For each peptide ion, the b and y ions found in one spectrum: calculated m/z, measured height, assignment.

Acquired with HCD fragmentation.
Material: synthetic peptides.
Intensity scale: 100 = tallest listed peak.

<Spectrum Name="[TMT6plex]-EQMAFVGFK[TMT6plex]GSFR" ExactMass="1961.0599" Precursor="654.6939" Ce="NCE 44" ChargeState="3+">
<MZ>175.119 322.187 359.213 409.219 412.253 466.241 487.271 514.298 563.832 618.312 672.885 689.349 738.405 748.920 777.431 802.434 820.947 823.499 836.417 894.481 935.486 970.567 992.507 1027.589 1126.657 1273.725 1344.763 1475.803</MZ>
<height>61 10 61 7 3 24 99 11 6 81 12 100 8 5 5 12 4 6 51 11 11 8 13 25 13 13 7 4</height>
<ann>"y1" "y2" "b1" "y3" "y5(2+)" "y4" "b2" "y7(2+)" "y8(2+)" "b3" "y10(2+)" "b4" "y11(2+)" "b9(2+)" "b10(2+)" "y12(2+)" "b11(2+)" "y5" "b5" "b12(2+)" "b6" "y6" "b7" "y7" "y8" "y9" "y10" "y11"</ann>
</Spectrum>

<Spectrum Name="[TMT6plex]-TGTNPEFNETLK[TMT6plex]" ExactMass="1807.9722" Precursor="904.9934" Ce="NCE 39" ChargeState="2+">
<MZ>331.218 376.276 388.239 489.287 489.360 590.407 603.330 603.832 719.450 829.425 833.493 976.494 980.561 1090.537 1109.604 1206.657 1219.579 1320.627 1433.711 1478.769</MZ>
<height>39 100 30 40 37 35 89 1 14 28 18 10 17 10 4 28 9 7 2 2</height>
<ann>"b1" "y1" "b2" "b3" "y2" "y3" "b4" "y8(2+)" "y4" "b6" "y5" "b7" "y6" "b8" "y7" "y8" "b9" "b10" "b11" "y11"</ann>
</Spectrum>

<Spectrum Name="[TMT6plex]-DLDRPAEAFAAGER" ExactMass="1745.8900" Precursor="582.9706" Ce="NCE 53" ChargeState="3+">
<MZ>175.119 181.095 304.162 345.197 361.183 365.208 413.735 432.220 458.281 503.257 513.775 549.293 573.308 622.827 650.326 658.346 721.363 722.375 850.405 921.442 1018.495 1026.542</MZ>
<height>94 3 4 100 12 7 2 15 36 18 29 13 72 5 10 3 16 5 7 7 11 3</height>
<ann>"y1" "y3(2+)" "y2" "b1" "y3" "b4(2+)" "b5(2+)" "y4" "b2" "y5" "b7(2+)" "b8(2+)" "b3" "b9(2+)" "y6" "b10(2+)" "y7" "b12(2+)" "y8" "y9" "y10" "b7"</ann>
</Spectrum>

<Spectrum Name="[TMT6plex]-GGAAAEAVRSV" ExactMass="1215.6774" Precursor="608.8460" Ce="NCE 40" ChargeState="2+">
<MZ>118.086 205.118 287.192 361.219 415.250 460.288 486.287 506.790 531.325 550.307 557.324 660.367 686.367 731.405 757.404 802.442 856.473 873.479 930.500</MZ>
<height>8 38 30 22 33 8 66 57 53 12 72 5 100 7 80 9 19 14 9</height>
<ann>"y1" "y2" "b1" "y3" "b3" "y4" "b4" "b9(2+)" "y5" "b10(2+)" "b5" "y6" "b6" "y7" "b7" "y8" "b8" "y9" "y10"</ann>
</Spectrum>

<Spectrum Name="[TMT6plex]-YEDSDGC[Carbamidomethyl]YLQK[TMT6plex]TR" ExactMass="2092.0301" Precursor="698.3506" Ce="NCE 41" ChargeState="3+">
<MZ>175.119 276.167 393.234 519.319 522.276 627.845 633.424 637.303 685.358 724.335 728.874 761.483 786.388 839.362 850.909 874.567 896.383 959.966 1037.630 1056.414 1197.661 1219.478 1254.683 1369.710 1456.742</MZ>
<height>81 22 35 9 34 100 12 97 10 29 35 22 6 82 15 27 57 15 17 48 7 21 21 11 10</height>
<ann>"y1" "y2" "b1" "y6(2+)" "b2" "y8(2+)" "y3" "b3" "y9(2+)" "b4" "y10(2+)" "y4" "y11(2+)" "b5" "y12(2+)" "y5" "b6" "b12(2+)" "y6" "b7" "y7" "b8" "y8" "y9" "y10"</ann>
</Spectrum>

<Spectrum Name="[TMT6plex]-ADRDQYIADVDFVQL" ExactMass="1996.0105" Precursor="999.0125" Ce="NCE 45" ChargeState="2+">
<MZ>132.102 260.160 301.207 416.234 546.288 572.335 581.806 639.320 687.362 688.854 746.367 815.421 906.457 933.465 978.484 1091.568 1162.605 1277.632 1376.701 1491.728</MZ>
<height>19 3 17 43 22 12 16 100 34 5 22 10 3 19 13 4 4 22 2 8</height>
<ann>"y1" "y2" "b1" "b2" "b7(2+)" "b3" "b8(2+)" "b9(2+)" "b4" "b10(2+)" "b11(2+)" "b5" "y8" "b14(2+)" "b6" "b7" "b8" "b9" "b10" "b11"</ann>
</Spectrum>

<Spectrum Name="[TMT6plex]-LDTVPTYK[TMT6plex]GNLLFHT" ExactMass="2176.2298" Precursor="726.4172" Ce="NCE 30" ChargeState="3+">
<MZ>257.124 343.254 404.193 458.281 517.277 559.329 630.361 658.397 688.913 717.424 760.427 774.445 801.425 830.987 856.498 860.485 887.529 961.064</MZ>
<height>29 6 11 8 4 5 2 18 8 9 7 20 2 39 2 4 78 100</height>
<ann>"y2" "b1" "y3" "b2" "y4" "b3" "y5" "b4" "b8(2+)" "b9(2+)" "y11(2+)" "b10(2+)" "y7" "b11(2+)" "b6" "y13(2+)" "b12(2+)" "b13(2+)"</ann>
</Spectrum>

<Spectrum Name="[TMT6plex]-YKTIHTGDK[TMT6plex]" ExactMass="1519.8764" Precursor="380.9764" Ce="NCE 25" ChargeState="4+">
<MZ>246.155 261.168 334.192 376.276 393.719 450.261 491.303 500.785 521.328 548.324 649.372 786.431</MZ>
<height>6 5 16 57 100 23 15 89 25 42 63 9</height>
<ann>"y2(2+)" "b2(2+)" "y7(3+)" "y1" "y5(2+)" "y6(2+)" "y2" "y7(2+)" "b2" "y3" "y4" "y5"</ann>
</Spectrum>

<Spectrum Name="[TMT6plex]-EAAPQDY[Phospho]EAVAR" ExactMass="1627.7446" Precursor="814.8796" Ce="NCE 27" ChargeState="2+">
<MZ>175.119 246.156 345.224 359.213 416.262 430.250 501.287 726.398 788.334 841.425 903.361 1128.472 1199.509 1270.546 1284.535 1383.603 1454.640</MZ>
<height>26 16 6 33 16 43 100 7 49 45 7 74 27 22 7 11 14</height>
<ann>"y1" "y2" "y3" "b1" "y4" "b2" "b3" "b5" "y6" "b6" "y7" "y9" "y10" "y11" "b9" "b10" "b11"</ann>
</Spectrum>